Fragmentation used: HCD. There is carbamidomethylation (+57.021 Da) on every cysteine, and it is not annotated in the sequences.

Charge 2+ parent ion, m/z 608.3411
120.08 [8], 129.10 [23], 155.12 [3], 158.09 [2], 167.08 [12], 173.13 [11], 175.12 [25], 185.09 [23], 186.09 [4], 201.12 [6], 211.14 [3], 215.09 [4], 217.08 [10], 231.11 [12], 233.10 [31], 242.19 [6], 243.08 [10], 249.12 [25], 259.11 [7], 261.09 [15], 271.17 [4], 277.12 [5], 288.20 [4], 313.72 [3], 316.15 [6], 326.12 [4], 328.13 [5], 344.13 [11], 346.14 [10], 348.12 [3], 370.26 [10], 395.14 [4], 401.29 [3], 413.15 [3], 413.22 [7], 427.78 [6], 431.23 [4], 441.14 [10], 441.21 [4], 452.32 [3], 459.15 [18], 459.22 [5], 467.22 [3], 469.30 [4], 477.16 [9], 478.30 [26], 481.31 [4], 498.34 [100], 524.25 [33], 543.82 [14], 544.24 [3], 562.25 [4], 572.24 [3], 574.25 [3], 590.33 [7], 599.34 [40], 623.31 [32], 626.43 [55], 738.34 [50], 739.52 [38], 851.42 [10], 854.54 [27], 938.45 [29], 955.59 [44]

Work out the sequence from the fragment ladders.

For precursor m/z 608.3411 and charge 2+: neutral mass 1214.668 Da.

y series, read from the C-terminus, starting from water plus a proton (19.018):
y1 175.12: +156.10 = R
y2 288.20: +113.08 = L/I
y3 401.29: +113.09 = L/I
y4 498.34: +97.05 = P
y5 626.43: +128.09 = K
y6 739.52: +113.09 = L/I
y7 854.54: +115.02 = D
y8 955.59: +101.05 = T
Delta mass, final y ion to intact peptide (MH+): 260.08 = a mass that would fit E + M

Take a proton (1.007) as the start and read the b series from the N-terminus:
b2 261.09: +260.08 = a mass that would fit E + M
b4 477.16: +216.07 = a mass that would fit D + T, or E + S

What the steps support is [260.08 Da]TDLKPLLR; they leave the rest open. I and L are not distinguished.

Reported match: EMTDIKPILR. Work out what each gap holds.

EM accounts for the 260.08 gap (calc. 260.083).
Calculated mass 1214.669 Da; observed 1214.668 Da.

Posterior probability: 99%
Annotated peaks: 175.12 [y1 +R], 288.20 [y2 +L], 401.29 [y3 +I], 498.34 [y4 +P], 626.43 [y5 +K], 313.72 [y5^2], 739.52 [y6 +I], 370.26 [y6^2], 854.54 [y7 +D], 427.78 [y7^2], 955.59 [y8 +T], 478.30 [y8^2], 543.82 [y9^2 +M], 261.09 [b2 +EM], 477.16 [b4 +TD], 158.09 [y1-17], 271.17 [y2-17], 481.31 [y4-17], 469.30 [y8-18^2], 243.08 [b2-18], 344.13 [b3-18], 459.15 [b4-18], 572.24 [b5-18], 233.10 [a2], 599.34 [precursor-18^2], 211.14 [int. PI], 217.08 [int. TD], 242.19 [int. IK], 348.12 [int. MTD], 452.32 [int. IKPI]